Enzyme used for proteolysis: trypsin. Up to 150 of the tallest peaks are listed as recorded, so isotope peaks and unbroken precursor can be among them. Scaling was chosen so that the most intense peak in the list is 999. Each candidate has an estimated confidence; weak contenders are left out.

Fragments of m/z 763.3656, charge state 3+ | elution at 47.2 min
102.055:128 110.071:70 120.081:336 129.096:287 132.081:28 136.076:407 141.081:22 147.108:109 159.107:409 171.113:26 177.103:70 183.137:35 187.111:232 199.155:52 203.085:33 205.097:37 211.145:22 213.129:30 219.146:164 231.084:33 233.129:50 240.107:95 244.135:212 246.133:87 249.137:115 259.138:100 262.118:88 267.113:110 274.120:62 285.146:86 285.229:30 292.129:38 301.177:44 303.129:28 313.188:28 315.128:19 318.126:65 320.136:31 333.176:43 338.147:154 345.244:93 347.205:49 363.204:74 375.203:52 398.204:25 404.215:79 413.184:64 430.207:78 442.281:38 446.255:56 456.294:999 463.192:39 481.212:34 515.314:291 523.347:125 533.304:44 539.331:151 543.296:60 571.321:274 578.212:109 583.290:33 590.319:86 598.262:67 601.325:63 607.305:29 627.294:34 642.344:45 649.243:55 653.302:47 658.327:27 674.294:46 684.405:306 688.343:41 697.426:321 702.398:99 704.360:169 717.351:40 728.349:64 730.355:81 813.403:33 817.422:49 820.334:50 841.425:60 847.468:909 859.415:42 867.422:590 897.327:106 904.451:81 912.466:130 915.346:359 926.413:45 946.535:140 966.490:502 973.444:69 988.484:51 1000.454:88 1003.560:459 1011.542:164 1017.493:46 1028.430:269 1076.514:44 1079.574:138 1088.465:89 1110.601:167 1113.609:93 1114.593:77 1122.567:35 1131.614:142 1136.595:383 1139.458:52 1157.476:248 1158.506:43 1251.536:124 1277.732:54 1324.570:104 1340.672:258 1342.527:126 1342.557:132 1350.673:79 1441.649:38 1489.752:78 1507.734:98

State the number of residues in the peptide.
A total of 20 residues.

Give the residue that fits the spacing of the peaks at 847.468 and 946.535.
The two peaks differ by 99.067; this matches valine (V), residue mass 99.068.

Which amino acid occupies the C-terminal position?
Arginine, R.

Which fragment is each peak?
456.294 -> y4, 571.321 -> y5 +D, 684.405 -> y6 +L, 847.468 -> y7 +Y, 946.535 -> y8 +V, 1003.560 -> y9 +G, 1131.614 -> y10 +Q, 267.113 -> b2 +EH, 338.147 -> b3 +A, 598.262 -> b5 +PY, 915.346 -> b8 +SDD, 1028.430 -> b9 +L, 1157.476 -> b10 +E, 1342.557 -> b12 +QG, 1113.609 -> y10-H2O, 1114.593 -> y10-NH3, 320.136 -> b3-H2O, 1139.458 -> b10-H2O, 102.055 -> a1, 315.128 -> int. EQG, 578.212 -> int. PYSDD, 110.071 -> imm(H), 136.076 -> imm(Y)

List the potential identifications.
EHAPYSDDLEQGVYLDPLAR
Est. probability: 99%
Alternatives: n/a